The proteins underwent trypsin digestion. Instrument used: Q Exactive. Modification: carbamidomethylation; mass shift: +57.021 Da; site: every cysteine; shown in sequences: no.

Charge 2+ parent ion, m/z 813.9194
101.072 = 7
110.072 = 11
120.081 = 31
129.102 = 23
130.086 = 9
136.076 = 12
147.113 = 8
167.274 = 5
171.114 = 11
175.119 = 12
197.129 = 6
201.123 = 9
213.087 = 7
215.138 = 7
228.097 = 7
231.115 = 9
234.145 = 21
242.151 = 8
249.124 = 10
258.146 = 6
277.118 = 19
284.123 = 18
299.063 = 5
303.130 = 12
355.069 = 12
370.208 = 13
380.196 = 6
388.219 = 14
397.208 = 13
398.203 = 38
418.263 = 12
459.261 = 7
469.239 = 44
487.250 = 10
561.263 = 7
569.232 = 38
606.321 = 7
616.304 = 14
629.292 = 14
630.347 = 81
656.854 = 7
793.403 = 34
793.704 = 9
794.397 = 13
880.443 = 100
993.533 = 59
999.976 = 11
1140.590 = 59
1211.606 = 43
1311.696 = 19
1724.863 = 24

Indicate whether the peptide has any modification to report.
No.

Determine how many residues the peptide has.
Residues: 16.

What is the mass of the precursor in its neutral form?
Using (m/z − 1.00728) × 2, the mass is 1625.824 Da.

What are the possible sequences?
SGTGLAFISYPDAISK [99%]

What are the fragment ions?
m/z 120.081: F immonium
m/z 129.102: y1-H2O
m/z 130.086: y1-NH3
m/z 136.076: Y immonium
m/z 147.113: y1
m/z 171.114: int GL
m/z 201.123: int IS
m/z 213.087: int PD
m/z 228.097: b3-H2O
m/z 234.145: y2
m/z 242.151: int GLA
m/z 284.123: int PDA
m/z 303.130: b4
m/z 397.208: int PDAI
m/z 398.203: b5-H2O
m/z 418.263: y4
m/z 469.239: b6-H2O
m/z 487.250: b6
m/z 606.321: y11^2
m/z 616.304: b7-H2O
m/z 630.347: y6
m/z 793.403: y7
m/z 880.443: y8
m/z 993.533: y9
m/z 1140.590: y10